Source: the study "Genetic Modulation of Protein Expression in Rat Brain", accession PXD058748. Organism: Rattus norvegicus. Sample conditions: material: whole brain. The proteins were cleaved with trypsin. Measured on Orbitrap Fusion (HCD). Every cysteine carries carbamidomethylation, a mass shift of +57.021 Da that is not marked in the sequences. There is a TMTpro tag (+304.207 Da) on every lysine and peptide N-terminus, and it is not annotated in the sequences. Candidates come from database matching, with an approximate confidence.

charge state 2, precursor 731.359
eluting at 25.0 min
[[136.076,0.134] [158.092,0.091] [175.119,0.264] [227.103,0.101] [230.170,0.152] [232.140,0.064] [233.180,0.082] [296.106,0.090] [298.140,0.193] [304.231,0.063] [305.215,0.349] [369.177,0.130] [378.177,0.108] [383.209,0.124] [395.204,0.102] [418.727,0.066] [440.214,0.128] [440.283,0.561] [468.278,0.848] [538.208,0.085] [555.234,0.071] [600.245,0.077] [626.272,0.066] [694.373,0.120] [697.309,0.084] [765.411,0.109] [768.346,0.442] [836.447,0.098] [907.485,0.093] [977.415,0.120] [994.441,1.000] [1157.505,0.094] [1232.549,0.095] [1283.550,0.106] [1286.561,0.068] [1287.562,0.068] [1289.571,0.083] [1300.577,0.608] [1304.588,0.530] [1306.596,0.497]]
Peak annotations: 175.119: y(1), 232.140: y(2), 395.204: y(3), 555.234: y(4), 626.272: y(5), 697.309: y(6), 768.346: y(7), 994.441: y(9), 468.278: b(1), 694.373: b(3), 765.411: b(4), 836.447: b(5), 907.485: b(6), 158.092: y(1)-NH3, 378.177: y(3)-NH3, 538.208: y(4)-NH3, 977.415: y(9)-NH3, 440.283: a(1), 227.103: int. PE, 298.140: int. PEA, 369.177: int. PEAA, 440.214: int. PEAAA, 600.245: int. PEAAAC, 136.076: imm. Y, 305.215: whole tag
Proposed peptide: YPEAAACYGR
Estimated probability: 99%
Not ruled out: none close
PTMs: only the fixed ones; Theoretical neutral mass: 1460.7043 Da; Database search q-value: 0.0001; From protein: E3 ubiquitin-protein ligase CHIP (Stub1, A6HD62); Taxon: Rattus norvegicus; Neutral mass: 1460.703 Da; Stretches of unproven order: P2-E3